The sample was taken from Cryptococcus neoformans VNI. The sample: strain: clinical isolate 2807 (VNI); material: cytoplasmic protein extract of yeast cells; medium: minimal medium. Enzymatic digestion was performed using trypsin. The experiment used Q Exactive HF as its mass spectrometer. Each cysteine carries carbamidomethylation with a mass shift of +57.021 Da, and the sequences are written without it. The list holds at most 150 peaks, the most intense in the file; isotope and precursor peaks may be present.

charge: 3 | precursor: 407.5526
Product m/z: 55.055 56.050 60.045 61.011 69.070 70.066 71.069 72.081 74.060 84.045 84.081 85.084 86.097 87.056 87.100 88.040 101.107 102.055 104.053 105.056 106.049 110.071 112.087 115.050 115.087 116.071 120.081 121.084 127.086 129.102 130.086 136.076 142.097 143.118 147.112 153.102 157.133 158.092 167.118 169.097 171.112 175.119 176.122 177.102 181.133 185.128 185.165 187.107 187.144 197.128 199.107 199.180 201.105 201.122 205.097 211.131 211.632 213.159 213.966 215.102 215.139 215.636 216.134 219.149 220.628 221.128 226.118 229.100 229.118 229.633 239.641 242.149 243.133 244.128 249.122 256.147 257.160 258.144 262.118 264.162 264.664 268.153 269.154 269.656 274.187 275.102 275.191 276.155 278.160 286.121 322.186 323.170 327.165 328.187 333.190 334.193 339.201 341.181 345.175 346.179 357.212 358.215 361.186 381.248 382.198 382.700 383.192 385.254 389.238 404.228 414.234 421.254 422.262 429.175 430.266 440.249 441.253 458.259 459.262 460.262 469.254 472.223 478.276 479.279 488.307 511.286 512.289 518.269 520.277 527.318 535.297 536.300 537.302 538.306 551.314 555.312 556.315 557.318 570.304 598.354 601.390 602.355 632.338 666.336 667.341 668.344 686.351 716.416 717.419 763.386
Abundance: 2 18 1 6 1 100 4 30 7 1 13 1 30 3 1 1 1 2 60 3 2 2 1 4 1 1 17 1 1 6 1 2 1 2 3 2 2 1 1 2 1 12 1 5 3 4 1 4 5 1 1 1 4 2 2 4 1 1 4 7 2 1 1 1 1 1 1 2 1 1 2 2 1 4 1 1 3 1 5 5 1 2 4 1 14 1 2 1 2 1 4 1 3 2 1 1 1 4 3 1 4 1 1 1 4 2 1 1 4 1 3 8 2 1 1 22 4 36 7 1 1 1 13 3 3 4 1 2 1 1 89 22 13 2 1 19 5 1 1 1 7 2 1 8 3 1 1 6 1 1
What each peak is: imm(P) 70.066, imm(P) isotope 71.069, imm(V) 72.081, imm(T) 74.060, imm(K-NH3) 84.081, imm(K-NH3) isotope 85.084, imm(L/I) 86.097, internal GG-CO 87.056, imm(L/I) isotope 87.100, imm(D) 88.040, a1 101.107, imm(M) 104.053, imm(M) isotope 105.056, imm(R-NH3) 112.087, internal GG 115.050, imm(F) 120.081, imm(F) isotope 121.084, y1-NH3 158.092, internal TP-CO 171.112, y1 175.119, y1 isotope 176.122, internal GF-CO 177.102, internal IT-CO 187.144, internal IT-H2O 197.128, internal TP 199.107, internal PM-CO 201.105, internal DI-CO 201.122, internal GF 205.097, y3 2+ 211.131, y3 2+ isotope 211.632, internal IT 215.139, a2 216.134, b4-H2O 2+ 220.628, b2-H2O 226.118, internal PM 229.100, internal DI 229.118, b4 2+ 229.633, y4 2+ 239.641, b2 244.128, y2-NH3 257.160, internal GGF 262.118, y5 2+ 268.153, b5-H2O 2+ 269.154, b5-H2O 2+ isotope 269.656, y2 274.187, y2 isotope 275.191, b5 2+ 278.160, internal PMG 286.121, b3-H2O 339.201, b3 357.212, b3 isotope 358.215, internal GGFV 361.186, y7 2+ 382.198, y7 2+ isotope 382.700, y3-NH3 404.228, y3 421.254, a4 430.266, b4-H2O 440.249, b4-H2O isotope 441.253, b4 458.259, b4 isotope 459.262, y4-H2O 460.262, y4 478.276, y4 isotope 479.279, y5-NH3 518.269, a5 527.318, y5 535.297, y5 isotope 536.300, y5 2nd isotope 537.302, y5 3rd isotope 538.306, b5 555.312, b5 isotope 556.315, b5 2nd isotope 557.318, y6 666.336, y6 isotope 667.341, y6 2nd isotope 668.344, b6 686.351, y7 763.386
ID: KDITPMGGFVR, high
PTMs: none; Elemental formula: C54H89N15O15S; Calculated mass: 1219.6383 Da; Error: -1.9 ppm; Share of listed intensity explained: 80%; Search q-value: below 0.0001; Protein's organism: Cryptococcus neoformans; Measured neutral mass: 1219.636 Da; Order taken from the database: K1-D2